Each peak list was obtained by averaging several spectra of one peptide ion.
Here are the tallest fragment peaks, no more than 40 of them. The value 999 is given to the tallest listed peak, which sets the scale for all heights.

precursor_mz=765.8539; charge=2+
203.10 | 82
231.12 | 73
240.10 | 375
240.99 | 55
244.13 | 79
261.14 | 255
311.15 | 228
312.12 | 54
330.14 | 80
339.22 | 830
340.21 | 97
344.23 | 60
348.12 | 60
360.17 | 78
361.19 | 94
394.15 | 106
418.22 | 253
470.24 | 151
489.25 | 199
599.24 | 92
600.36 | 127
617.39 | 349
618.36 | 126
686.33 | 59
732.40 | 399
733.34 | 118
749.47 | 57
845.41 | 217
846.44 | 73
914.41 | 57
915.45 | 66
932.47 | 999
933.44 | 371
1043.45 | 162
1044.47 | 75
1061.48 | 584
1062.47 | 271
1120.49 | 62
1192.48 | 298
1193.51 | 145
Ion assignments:
m/z 240.10: b2
m/z 311.15: a3
m/z 339.22: b3
m/z 344.23: y2-NH3
m/z 361.19: y2
m/z 418.22: y3
m/z 470.24: b4
m/z 489.25: y4
m/z 599.24: b5
m/z 600.36: y5-NH3
m/z 617.39: y5
m/z 618.36: y5 isotope
m/z 686.33: b6
m/z 732.40: y6
m/z 733.34: y6 isotope
m/z 845.41: y7
m/z 846.44: y7 isotope
m/z 915.45: y8-NH3
m/z 932.47: y8
m/z 933.44: y8 isotope
m/z 1043.45: y9-H2O
m/z 1061.48: y9
m/z 1062.47: y9 isotope
m/z 1192.48: y10
m/z 1193.51: y10 isotope
What it could be:
* Q[-17.0265]QVMESLDQAGWR [0.99]
Formula: C65H99N19O22S | Monoisotopic mass: 1529.6933 Da | Bonds covered: 10 of 12

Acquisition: The sample analysed here came from Escherichia coli. Ion dissociation was performed by HCD. Fragment tolerance: 0.5 m/z.